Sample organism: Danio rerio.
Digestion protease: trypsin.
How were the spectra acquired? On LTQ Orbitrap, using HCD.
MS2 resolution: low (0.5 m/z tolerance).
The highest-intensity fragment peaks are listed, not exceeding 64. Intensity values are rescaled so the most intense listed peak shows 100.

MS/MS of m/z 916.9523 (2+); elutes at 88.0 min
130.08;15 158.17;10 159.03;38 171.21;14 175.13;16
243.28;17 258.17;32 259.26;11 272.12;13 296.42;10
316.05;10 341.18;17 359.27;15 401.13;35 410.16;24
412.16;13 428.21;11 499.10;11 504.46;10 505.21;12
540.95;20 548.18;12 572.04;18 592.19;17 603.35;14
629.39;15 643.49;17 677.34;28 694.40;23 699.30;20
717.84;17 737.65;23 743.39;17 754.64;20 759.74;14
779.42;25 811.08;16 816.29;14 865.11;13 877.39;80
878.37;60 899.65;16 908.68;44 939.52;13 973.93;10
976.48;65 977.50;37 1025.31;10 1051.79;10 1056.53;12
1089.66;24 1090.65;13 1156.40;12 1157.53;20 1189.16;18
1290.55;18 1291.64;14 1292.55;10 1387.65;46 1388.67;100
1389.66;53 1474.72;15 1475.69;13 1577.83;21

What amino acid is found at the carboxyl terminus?
Arginine, written R.

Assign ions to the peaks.
175.13: y1 +R | 677.34: y5 | 877.39: y7 +SL | 976.48: y8 +V | 1089.66: y9 +L | 1290.55: y11 +NS | 1387.65: y12 +P | 694.40: y12++ | 1474.72: y13 +S | 258.17: b2 +WA | 359.27: b3 +T | 1156.40: b11 | 158.17: y1-NH3 | 341.18: b3-H2O | 428.21: b4-H2O | 939.52: b9-NH3 | 629.39: a6 | 977.50: y8 isotope | 1090.65: y9 isotope | 1291.64: y11 isotope | 1475.69: y13 isotope

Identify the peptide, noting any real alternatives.
  WATSPNSLVSLNEVC[Carbamidomethyl]R	99%